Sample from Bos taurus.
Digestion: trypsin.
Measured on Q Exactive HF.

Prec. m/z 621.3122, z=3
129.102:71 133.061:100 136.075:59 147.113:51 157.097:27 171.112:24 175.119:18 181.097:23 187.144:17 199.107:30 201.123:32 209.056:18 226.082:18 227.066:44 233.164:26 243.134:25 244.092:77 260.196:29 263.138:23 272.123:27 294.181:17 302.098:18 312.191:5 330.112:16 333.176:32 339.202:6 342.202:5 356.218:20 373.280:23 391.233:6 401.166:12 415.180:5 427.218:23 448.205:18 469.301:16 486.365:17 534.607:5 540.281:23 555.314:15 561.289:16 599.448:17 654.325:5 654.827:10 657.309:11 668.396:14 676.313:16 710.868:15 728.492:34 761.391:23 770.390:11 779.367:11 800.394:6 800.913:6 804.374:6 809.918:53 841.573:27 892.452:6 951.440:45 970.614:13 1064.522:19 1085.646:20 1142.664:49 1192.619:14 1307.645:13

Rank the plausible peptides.
  DQPTIDKIFQDLDADK - 99%

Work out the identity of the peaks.
147.113 = y1; 333.176 = y3; 448.205 = y4; 561.289 = y5; 676.313 = y6; 804.374 = y7; 951.440 = y8; 1064.522 = y9; 1192.619 = y10; 1307.645 = y11; 654.325 = y11 2+; 710.868 = y12 2+; 761.391 = y13 2+; 809.918 = y14 2+; 540.281 = y14 3+; 244.092 = b2; 129.102 = y1-H2O; 800.913 = y14-H2O 2+; 226.082 = b2-H2O; 227.066 = b2-NH3; 294.181 = int(PTI-H2O); 302.098 = int(DAD); 312.191 = int(PTI); 415.180 = int(DLDA); 427.218 = int(PTID); 555.314 = int(PTIDK); 668.396 = int(PTIDKI)